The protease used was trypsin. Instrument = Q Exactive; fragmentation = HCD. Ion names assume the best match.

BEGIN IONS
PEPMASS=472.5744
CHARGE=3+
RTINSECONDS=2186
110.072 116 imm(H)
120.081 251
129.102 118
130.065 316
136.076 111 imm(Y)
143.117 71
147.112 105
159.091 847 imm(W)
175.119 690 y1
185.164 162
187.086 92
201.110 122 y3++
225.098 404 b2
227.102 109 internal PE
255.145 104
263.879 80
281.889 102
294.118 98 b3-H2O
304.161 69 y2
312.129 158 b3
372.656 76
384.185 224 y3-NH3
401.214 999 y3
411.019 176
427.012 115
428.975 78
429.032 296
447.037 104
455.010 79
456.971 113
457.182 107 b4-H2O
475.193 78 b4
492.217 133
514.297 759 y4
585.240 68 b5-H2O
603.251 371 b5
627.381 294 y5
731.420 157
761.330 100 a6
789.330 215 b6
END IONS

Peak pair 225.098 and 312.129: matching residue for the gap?
Observed difference: 87.031. Matching residue: serine (S). Residue mass: 87.032.

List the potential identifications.
SHSYQWLLPER, very high

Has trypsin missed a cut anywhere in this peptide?
No.

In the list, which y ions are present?
y1, y2, y3, y4 and y5.

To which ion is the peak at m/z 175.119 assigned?
m/z 175.119, ion y1, the last residue (R), charge 1+.